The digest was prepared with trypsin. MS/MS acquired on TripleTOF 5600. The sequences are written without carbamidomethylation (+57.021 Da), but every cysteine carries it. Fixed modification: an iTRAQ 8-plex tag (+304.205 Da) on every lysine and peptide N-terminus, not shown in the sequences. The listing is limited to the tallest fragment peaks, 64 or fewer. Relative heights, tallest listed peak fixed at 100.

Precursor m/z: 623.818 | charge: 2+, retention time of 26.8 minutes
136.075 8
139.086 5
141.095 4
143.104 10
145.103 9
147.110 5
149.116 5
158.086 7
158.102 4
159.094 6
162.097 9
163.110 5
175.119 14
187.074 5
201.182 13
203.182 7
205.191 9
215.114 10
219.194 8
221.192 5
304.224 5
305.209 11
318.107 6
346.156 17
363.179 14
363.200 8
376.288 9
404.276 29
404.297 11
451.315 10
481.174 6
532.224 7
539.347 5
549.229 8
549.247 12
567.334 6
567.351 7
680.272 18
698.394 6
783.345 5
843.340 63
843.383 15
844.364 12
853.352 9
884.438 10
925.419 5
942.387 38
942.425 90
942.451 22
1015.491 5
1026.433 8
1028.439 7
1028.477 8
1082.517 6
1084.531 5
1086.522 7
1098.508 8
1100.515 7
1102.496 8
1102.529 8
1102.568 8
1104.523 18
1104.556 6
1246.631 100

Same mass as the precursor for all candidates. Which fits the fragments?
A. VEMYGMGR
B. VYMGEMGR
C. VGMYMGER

Result: B, VYMGEMGR.

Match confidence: 90%
Assigned peaks: 136.08 Y immonium, 175.12 y1, 215.11 y2-NH3, 305.21 tag ion, 346.16 y3-NH3, 363.18 y3, 376.29 a1, 404.28 b1, 481.17 internal YMGE, 532.22 y5-NH3, 539.35 a2, 549.25 y5, 567.35 b2, 680.27 y6, 698.39 b3, 843.34 y7, 884.44 b5, 1015.49 b6